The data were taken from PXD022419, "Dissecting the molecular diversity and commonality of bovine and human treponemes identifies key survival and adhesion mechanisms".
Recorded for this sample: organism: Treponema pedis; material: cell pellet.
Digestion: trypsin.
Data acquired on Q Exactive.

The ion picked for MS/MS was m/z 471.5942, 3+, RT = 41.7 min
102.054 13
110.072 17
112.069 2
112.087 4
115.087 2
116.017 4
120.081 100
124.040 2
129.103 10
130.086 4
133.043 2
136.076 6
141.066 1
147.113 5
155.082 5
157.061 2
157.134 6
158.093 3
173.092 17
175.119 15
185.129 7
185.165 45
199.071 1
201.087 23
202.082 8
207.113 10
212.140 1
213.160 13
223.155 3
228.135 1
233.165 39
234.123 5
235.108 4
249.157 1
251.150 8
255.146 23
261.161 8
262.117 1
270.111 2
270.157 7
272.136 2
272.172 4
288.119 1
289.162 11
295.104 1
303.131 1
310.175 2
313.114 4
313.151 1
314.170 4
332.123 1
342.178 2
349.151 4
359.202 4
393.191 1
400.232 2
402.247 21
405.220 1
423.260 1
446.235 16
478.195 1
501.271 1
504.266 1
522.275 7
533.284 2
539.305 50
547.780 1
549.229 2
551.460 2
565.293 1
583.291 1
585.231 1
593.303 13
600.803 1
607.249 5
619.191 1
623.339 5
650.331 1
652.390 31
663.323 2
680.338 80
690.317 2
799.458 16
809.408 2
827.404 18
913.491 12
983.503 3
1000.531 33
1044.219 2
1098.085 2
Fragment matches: 175.119 -> y1; 289.162 -> y2; 402.247 -> y3; 539.305 -> y4; 270.157 -> y4^2+; 652.390 -> y5; 799.458 -> y6; 400.232 -> y6^2+; 1000.531 -> y8; 565.293 -> y9^2+; 213.160 -> b2; 158.093 -> y1-17; 272.136 -> y2-17; 522.275 -> y4-17; 983.503 -> y8-17; 185.165 -> a2; 157.134 -> internal-LA-28; 173.092 -> internal-AE-28; 185.129 -> internal-LA; 201.087 -> internal-AE; 202.082 -> internal-SN; 223.155 -> internal-IH-28; 228.135 -> internal-LN; 233.165 -> internal-FI-28; 234.123 -> internal-NF-28; 251.150 -> internal-IH; 261.161 -> internal-FI; 262.117 -> internal-NF; 270.111 -> internal-AES-18; 288.119 -> internal-AES; 314.170 -> internal-LAE; 349.151 -> internal-SNF; 478.195 -> internal-ESNF; 102.054 -> imm. E; 110.072 -> imm. H; 112.087 -> imm. R-17; 120.081 -> imm. F
Candidate peptides:
#1 VLAESNFIHLNR [99%]
Mods: none; Molecular formula: C63H101N19O18; Backbone bonds with an ion: 9 of 11; Neutral mass: 1411.761 Da; Order not fixed by the main ion series: V1-L2, S5-N6